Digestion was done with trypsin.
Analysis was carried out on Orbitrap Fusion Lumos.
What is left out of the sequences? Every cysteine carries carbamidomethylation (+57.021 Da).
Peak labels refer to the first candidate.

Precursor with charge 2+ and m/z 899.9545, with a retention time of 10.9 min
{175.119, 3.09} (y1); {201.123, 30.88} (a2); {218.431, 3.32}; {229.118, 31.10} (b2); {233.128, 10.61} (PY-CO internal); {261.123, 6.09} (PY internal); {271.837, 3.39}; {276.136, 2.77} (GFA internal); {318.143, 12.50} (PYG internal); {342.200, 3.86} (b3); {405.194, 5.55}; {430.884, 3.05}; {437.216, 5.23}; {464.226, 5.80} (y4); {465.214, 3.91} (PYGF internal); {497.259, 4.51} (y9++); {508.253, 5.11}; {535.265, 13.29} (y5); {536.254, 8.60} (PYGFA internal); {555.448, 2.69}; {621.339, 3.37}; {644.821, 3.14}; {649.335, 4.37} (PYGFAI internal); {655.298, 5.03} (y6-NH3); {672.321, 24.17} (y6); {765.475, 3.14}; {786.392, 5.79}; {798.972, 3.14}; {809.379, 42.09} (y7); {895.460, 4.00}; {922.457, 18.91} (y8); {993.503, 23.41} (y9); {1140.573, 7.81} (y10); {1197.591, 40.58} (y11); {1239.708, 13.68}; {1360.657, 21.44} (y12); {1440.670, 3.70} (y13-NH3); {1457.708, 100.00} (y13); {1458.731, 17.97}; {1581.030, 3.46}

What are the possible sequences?
DLLPYGFAIHHAGMTR
Reliability: 0.99

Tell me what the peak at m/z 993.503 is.
Assignment for m/z 993.503: y9, i.e. the last 9 residues (AIHHAGMTR), charge 1+.

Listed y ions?
y1, y4, y5, y6, y7, y8, y9, y10, y11, y12 and y13.

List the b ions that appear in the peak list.
b2 and b3.